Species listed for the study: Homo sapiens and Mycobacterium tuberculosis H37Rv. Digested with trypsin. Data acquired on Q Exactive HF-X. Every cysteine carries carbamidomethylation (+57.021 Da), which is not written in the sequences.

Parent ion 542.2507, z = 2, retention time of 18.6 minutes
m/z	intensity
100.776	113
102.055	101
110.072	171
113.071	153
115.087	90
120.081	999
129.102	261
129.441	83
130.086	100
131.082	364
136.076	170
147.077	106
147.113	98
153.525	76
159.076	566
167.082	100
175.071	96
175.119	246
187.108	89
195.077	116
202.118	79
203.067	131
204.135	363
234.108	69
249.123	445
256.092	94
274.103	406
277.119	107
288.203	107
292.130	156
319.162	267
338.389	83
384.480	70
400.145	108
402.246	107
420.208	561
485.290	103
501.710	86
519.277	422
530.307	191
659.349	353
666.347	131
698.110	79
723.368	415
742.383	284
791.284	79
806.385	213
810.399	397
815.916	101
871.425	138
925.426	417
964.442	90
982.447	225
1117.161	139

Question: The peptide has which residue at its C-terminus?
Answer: Lysine, written K.

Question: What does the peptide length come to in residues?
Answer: 11 residues.

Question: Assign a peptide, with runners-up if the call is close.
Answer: {"TGDSGFVTDGK": "near certain"}

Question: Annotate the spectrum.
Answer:
imm. F: 120.081
y_1-H2O: 129.102
y_1-NH3: 130.086
a_2: 131.082
y_1: 147.113
b_2: 159.076
int. DS-CO: 175.071
y_2-NH3: 187.108
int. DS: 203.067
y_2: 204.135
b_3-H2O: 256.092
b_3: 274.103
int. SGF: 292.130
y_3: 319.162
b_5-H2O: 400.145
y_4: 420.208
y_5: 519.277
y_6: 666.347
y_7: 723.368
y_8: 810.399
y_9: 925.426
y_10-H2O: 964.442
y_10: 982.447
Probable co-eluting peptide: FEM(ox)EQNLR, 2+, precursor 541.75. Ions: y_1 175.119, b_2 277.119, y_2 288.203, y_3 402.246, y_4 530.307, y_5 659.349, y_6 806.385